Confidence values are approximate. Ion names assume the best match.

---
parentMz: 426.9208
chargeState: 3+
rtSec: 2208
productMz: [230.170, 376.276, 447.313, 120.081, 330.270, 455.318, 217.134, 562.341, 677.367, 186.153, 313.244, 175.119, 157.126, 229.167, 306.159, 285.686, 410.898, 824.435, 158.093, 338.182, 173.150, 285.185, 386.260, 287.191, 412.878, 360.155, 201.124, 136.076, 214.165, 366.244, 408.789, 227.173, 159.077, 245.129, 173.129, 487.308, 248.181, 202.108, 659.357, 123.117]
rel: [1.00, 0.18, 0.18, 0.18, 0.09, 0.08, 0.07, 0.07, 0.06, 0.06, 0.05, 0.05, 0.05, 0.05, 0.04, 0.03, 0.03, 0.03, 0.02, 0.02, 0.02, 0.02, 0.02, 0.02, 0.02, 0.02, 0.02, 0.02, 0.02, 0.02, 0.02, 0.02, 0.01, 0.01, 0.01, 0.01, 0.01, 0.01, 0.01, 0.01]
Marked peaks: 376.276 y1+, 447.313 y2+, 562.341 y3+, 677.367 y4+, 824.435 y5+, 455.318 b2+, 659.357 y4-H2O+, 330.270 a1+, 360.155 internal-PFD, 120.081 immonium F, 230.170 intact tag
Shortlist: {"K[+229.1629]PFDDAK[+229.1629]": "90%"}
Modifications: a TMT 6/10/11-plex tag on K1 and a TMT 6/10/11-plex tag on K7; Molecular formula: C53[13C]8H97N11[15N]2O16; Calculated mass: 1277.7385 Da; Error: +1.6 ppm; Intensity explained: 71%; Bond coverage: 5 of 6; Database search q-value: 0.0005; Protein match: Glutathione S-transferase A3 (Gsta3, P30115); Residues: 205-211; Protein's organism: Mus musculus; Observed mass: 1277.741 Da; Order not fixed by the main ion series: K1-P2

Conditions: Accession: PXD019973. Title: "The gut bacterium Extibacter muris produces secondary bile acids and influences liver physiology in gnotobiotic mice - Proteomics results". The sample was sourced from Mus musculus. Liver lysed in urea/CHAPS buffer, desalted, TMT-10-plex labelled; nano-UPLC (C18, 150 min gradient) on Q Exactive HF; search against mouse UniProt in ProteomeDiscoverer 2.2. Conditions of this sample: material: liver. The peptides result from digestion with trypsin. The experiment used Q Exactive HF as its mass spectrometer.